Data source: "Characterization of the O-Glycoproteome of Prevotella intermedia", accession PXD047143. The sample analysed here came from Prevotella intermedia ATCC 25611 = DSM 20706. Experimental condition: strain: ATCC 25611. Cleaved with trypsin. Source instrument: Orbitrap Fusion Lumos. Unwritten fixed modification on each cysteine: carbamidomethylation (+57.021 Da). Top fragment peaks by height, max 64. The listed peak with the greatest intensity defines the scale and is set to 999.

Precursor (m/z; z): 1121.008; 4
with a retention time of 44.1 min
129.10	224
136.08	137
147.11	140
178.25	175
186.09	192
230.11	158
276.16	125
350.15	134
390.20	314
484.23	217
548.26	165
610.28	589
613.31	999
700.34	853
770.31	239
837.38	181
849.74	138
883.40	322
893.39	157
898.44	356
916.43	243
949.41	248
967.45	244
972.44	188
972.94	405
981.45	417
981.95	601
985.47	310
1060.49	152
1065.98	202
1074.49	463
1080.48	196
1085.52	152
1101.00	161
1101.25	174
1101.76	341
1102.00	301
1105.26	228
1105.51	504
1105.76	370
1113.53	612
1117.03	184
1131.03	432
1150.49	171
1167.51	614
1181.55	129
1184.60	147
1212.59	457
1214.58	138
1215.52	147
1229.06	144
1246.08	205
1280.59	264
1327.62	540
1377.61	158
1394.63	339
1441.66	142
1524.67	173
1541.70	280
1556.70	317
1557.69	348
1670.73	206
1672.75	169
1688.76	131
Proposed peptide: RVGANDSPNSQVDNDNKYWIAQGQAM(ox)FNLSNM(ox)LCGYNEK - low
Identified fragments:
| m/z | ion |
|---|---|
| 147.11 | y_1+ |
| 276.16 | y_2+ |
| 390.20 | y_3+ |
| 610.28 | y_5+ |
| 770.31 | y_6+ |
| 883.40 | y_7+ |
| 613.31 | b_6+ |
| 700.34 | b_7+ |
| 129.10 | y_1-H2O+ |
| 1080.48 | y_9-CH4SO+ |
| 1167.51 | y_10-CH4SO+ |
| 1280.59 | y_11-CH4SO+ |
| 1394.63 | y_12-CH4SO+ |
| 1541.70 | y_13-CH4SO+ |
| 136.08 | immonium Y |